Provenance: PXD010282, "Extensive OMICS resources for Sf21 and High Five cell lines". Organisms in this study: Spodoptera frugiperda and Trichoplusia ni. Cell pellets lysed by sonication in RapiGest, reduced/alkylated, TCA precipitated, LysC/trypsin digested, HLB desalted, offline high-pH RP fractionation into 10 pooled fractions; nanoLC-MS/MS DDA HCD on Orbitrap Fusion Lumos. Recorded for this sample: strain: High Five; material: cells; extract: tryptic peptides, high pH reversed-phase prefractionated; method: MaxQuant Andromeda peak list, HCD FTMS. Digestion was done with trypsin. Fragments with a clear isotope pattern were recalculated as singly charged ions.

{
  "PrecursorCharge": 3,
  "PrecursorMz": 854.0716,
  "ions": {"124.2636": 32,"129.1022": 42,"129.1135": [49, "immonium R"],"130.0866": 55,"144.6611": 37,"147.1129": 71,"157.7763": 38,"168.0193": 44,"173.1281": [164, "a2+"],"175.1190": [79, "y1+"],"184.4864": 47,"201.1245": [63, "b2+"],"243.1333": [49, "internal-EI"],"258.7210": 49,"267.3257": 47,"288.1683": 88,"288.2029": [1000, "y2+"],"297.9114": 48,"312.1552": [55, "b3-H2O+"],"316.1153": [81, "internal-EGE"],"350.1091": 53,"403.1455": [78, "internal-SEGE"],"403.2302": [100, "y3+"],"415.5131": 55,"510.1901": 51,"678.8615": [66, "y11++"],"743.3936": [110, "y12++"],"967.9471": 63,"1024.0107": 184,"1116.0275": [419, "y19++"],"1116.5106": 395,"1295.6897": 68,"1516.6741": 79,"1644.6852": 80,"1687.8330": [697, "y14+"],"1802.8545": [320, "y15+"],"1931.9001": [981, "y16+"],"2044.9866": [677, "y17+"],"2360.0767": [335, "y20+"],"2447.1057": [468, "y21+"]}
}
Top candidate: LSEGEIEDSDEEINRVNLDDIR
Estimated confidence: 99%
Modifications: none
Chemical formula: C104H170N30O45
Monoisotopic mass: 2559.1936 Da
Error: -0.3 ppm
Explained intensity: 78%
Backbone bonds with an ion: 12 of 21
Protein: Nuclear speckle splicing regulatory protein 1 (LOC113496540, A0A7E5VTX4)
Protein positions: 235-256
Measured neutral mass: 2559.193 Da
Stretches of unproven order: G4-E5, S9-D10, E12-D19